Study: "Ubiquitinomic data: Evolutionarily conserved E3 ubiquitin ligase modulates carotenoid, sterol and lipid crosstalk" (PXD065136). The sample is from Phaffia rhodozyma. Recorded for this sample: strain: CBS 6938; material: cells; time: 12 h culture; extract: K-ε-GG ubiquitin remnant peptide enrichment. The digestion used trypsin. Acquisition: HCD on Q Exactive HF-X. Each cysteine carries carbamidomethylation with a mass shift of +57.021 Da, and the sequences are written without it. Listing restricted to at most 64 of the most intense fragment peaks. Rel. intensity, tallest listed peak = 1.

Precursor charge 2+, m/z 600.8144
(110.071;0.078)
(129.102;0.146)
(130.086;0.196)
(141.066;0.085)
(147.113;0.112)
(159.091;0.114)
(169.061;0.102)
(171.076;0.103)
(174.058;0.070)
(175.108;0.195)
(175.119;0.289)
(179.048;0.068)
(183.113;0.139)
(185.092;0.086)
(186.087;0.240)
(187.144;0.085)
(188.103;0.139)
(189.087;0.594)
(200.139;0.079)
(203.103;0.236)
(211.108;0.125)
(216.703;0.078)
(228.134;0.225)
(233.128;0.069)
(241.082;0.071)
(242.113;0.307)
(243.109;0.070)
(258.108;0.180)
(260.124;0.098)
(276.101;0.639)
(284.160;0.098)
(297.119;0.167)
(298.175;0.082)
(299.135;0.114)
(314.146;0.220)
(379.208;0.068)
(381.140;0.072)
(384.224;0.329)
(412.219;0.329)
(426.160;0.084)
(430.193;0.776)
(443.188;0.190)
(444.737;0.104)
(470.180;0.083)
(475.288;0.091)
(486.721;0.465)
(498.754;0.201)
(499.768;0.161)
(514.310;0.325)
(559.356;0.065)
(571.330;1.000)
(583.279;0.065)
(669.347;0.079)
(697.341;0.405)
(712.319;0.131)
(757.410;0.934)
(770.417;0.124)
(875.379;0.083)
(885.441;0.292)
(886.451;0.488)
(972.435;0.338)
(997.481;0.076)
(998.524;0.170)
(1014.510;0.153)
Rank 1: TTIDSAHTNIK (0.90)
Modifications: none | Error: -0.3 ppm | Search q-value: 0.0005 | From protein: Conserved oligomeric Golgi complex subunit 4 (A0A0F7SR82) | Location: 55-65 | Observed mass: 1199.614 Da
Fragment ions:
y8 885.44
b2 203.10
y1-NH3 130.09
a2 175.11
y9 998.52
y9^2+ 499.77
y1-H2O 129.10
y7 770.42
y1 147.11
y4 475.29
b2-H2O 185.09
b3-H2O 298.18
H immonium 110.07